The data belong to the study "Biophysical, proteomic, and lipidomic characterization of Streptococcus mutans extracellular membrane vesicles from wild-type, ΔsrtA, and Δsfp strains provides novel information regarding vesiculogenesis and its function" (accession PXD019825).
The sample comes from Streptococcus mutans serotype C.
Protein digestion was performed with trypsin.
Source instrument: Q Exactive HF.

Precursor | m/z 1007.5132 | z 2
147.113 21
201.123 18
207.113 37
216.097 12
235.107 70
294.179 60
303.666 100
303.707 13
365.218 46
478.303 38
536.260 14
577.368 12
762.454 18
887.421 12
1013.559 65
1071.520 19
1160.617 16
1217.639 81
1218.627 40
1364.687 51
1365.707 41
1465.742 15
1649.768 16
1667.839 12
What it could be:
1. YAISNTFGFGGHNAVLAFK: 0.99
Modified residues: none | Molecular formula: C95H136N24O25 | Calculated mass: 2013.0108 Da | Error: +0.5 ppm | Explained intensity: 68% | Backbone bonds with an ion: 12 of 18 | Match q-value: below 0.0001 | Protein: 3-oxoacyl-[acyl-carrier-protein] synthase 2 (fabF, A0AAX1K2D4) | Location: 388-406 | Residues whose order the peaks leave open: Y1-A2, I3-N5, G10-H12, N13-A14
Peak assignments: y1 at 147.113; internal IS at 201.123; a2 at 207.113; internal NT at 216.097; b2 at 235.107; y2 at 294.179; y3 at 365.218; y4 at 478.303; y5 at 577.368; y7 at 762.454; y10 at 1013.559; y11 at 1160.617; y12 at 1217.639; y13 at 1364.687; y14 at 1465.742